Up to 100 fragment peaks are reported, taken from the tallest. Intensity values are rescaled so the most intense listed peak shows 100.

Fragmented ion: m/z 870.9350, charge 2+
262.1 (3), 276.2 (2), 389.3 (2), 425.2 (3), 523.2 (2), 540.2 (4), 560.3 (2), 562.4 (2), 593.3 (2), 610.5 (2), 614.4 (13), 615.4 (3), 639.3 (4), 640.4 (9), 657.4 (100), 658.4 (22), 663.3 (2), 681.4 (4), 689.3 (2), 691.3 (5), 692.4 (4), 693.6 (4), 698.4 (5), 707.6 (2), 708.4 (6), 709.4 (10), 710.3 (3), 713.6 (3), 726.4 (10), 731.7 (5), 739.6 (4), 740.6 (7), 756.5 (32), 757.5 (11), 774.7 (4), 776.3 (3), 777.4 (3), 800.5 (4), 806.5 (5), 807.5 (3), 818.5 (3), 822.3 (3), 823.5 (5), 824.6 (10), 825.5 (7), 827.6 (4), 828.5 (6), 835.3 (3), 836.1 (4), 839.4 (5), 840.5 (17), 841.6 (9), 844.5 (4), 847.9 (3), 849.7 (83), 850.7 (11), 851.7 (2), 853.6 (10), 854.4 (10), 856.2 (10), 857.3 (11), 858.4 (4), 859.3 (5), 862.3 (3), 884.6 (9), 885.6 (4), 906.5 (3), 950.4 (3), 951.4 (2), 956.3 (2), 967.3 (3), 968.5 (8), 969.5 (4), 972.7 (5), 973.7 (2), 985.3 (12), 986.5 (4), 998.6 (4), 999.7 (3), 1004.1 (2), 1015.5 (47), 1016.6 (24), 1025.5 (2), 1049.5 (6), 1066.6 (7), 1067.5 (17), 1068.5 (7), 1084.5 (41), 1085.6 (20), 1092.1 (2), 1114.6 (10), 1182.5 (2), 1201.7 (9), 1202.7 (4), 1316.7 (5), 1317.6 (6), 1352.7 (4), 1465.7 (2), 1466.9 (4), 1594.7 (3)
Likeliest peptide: FNYDSVMQVPK(carb)IEK 90%
PTMs: carbamylation on K11 | Explained intensity: 56% | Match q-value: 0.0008 | Taxon: Bacillus subtilis
Peak identities:
- 276.2: y2
- 389.3: y3
- 560.3: y4
- 657.4: y5
- 756.5: y6
- 884.6: y7
- 1015.5: y8
- 1114.6: y9
- 1201.7: y10
- 1316.7: y11
- 262.1: b2
- 425.2: b3
- 540.2: b4
- 726.4: b6
- 857.3: b7
- 985.3: b8
- 1084.5: b9
- 1352.7: b11
- 1465.7: b12
- 1594.7: b13
- 639.3: y5-H2O
- 640.4: y5-NH3
- 523.2: b4-NH3
- 708.4: b6-H2O
- 709.4: b6-NH3
- 839.4: b7-H2O
- 1066.6: b9-H2O
- 1067.5: b9-NH3
- 658.4: y5 M+1
- 710.3: b6-NH3 M+1
- 757.5: y6 M+1
- 858.4: b7 M+1
- 885.6: y7 M+1
- 986.5: b8 M+1
- 1016.6: y8 M+1
- 1068.5: b9-NH3 M+1
- 1085.6: b9 M+1
- 1202.7: y10 M+1

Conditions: Sample from Bacillus subtilis subsp. subtilis str. 168. The sample: strain: 168 trp+; material: cells; extract: Lys-C digest; method: LTQ Orbitrap Elite, CID. Fragmentation was done with CID. MS2 resolution: low (0.5 m/z tolerance).